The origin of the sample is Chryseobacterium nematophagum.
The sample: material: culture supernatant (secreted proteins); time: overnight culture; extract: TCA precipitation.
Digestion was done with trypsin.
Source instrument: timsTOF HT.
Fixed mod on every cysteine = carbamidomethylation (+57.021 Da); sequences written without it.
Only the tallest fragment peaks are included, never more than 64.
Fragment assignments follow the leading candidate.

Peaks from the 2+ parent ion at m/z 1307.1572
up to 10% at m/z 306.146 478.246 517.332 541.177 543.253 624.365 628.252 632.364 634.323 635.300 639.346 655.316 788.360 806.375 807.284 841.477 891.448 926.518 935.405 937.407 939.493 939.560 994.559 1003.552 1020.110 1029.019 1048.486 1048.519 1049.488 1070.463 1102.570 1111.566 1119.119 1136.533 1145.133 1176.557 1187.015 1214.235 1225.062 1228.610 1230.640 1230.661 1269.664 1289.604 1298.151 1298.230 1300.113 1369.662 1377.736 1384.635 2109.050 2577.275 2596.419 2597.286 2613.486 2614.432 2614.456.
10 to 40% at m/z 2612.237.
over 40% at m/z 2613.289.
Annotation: 517.33 y(5) | 632.36 y(6) | 1230.66 y(11) | 1377.74 y(12) | 306.15 b(3) | 634.32 b(6) | 806.38 b(8) | 935.41 b(9) | 1048.49 b(10) | 1102.57 y(20)-NH3++ | 788.36 b(8)-H2O | 1298.15 p-H2O++ | 2613.29 p
Match: SAFSLQGDELSTFNLLEEDGTIVK, 90%
Mass error: +5.4 ppm | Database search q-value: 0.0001 | Neutral mass: 2612.300 Da